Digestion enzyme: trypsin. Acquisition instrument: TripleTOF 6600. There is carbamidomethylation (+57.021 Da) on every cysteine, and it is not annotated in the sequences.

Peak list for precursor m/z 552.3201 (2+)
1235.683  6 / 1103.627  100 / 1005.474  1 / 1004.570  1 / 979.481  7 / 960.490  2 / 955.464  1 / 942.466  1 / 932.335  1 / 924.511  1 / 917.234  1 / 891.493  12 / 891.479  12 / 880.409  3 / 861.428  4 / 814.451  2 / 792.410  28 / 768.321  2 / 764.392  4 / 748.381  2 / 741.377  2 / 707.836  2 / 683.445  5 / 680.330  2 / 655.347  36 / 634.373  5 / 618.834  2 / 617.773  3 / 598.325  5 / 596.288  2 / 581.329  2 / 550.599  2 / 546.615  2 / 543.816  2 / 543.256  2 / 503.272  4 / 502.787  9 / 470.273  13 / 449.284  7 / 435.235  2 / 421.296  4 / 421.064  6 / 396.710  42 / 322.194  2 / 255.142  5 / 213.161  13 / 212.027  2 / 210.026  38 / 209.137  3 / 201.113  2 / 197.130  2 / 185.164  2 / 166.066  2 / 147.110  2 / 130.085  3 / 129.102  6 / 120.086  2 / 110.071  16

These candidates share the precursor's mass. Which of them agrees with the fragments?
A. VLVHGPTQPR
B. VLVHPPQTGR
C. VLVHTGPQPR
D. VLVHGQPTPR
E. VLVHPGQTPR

D; VLVHGQPTPR.

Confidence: 99%
Fragment ions: 110.07 is imm(H); 185.16 is a2; 213.16 is b2; 255.14 is y2-17; 396.71 is y7^2; 449.28 is b4; 470.27 is y4; 502.79 is y9^2; 598.33 is y5; 634.37 is b6; 655.35 is y6; 792.41 is y7; 814.45 is b8-18; 891.48 is y8; 1004.57 is y9; 1103.63 is precursor